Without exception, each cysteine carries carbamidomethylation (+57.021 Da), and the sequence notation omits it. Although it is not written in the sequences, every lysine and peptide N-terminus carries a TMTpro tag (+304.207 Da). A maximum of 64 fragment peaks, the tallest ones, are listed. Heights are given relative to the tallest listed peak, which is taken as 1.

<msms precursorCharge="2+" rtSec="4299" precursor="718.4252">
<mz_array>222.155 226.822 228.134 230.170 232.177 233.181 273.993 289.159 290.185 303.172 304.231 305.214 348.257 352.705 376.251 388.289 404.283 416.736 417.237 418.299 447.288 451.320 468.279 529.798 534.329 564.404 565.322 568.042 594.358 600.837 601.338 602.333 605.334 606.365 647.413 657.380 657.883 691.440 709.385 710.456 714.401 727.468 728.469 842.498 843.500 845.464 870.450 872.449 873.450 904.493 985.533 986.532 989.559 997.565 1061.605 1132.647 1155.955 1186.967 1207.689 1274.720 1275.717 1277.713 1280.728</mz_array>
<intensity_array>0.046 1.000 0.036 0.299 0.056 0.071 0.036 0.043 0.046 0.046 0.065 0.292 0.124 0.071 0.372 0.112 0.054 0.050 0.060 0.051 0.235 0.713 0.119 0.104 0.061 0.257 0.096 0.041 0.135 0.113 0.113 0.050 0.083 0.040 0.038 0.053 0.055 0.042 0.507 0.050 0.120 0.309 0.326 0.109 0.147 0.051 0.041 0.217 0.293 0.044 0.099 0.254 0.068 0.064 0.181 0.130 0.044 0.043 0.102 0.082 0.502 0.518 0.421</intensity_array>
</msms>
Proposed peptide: AAFDYLK 0.99
PTMs: only the fixed ones
Monoisotopic mass: 1434.8368 Da
Error: -0.7 ppm
Share of listed intensity explained: 34%
Cleavages seen: 6 of 6
From protein: Dienelactone hydrolase family protein (Bd0982, Q6MP81)
Order taken from the database: none
Fragment ions: 305.214 (cleaved tag), 348.257 (a1), 376.251 (b1), 447.288 (b2), 451.320 (y1), 564.404 (y2), 594.358 (b3), 709.385 (b4), 727.468 (y3), 842.498 (y4), 872.449 (b5), 985.533 (b6), 989.559 (y5)

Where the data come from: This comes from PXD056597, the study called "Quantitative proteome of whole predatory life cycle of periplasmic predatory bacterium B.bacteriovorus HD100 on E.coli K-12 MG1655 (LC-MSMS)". The origin of the sample is Bdellovibrio bacteriovorus HD100. Recorded for this sample: strain: HD100 and K-12 MG1655; material: cell pellet; genotype: wild type; medium: Ca/HEPES buffer. Enzyme: trypsin. Which instrument? Orbitrap Fusion Lumos.